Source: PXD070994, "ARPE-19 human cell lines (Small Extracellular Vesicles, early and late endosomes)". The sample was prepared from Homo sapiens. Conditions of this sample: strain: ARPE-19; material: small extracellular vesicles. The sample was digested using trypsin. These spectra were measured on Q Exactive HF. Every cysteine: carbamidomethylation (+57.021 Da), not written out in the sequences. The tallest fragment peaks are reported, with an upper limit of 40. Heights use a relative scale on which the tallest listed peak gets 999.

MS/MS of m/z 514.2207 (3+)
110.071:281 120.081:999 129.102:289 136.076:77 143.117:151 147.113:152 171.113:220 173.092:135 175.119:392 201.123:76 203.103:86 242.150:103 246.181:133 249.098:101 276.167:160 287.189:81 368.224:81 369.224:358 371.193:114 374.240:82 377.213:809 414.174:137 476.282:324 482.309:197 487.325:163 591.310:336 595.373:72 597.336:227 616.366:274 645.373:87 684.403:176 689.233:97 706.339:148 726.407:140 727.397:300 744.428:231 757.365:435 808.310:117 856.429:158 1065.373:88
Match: FEHCNFN[+0.9840]DVTTR (tentative, 55%); FEHCN[+0.9840]FNDVTTR (tentative, 45%)
Protein's organism: Homo sapiens
Fragment ions, taking the likeliest candidate:
110.071 imm H
120.081 imm F
175.119 y1
201.123 internal VT
203.103 internal TT
276.167 y2
377.213 y3
414.174 b3
476.282 y4
591.310 y5
706.339 y6
1065.373 b8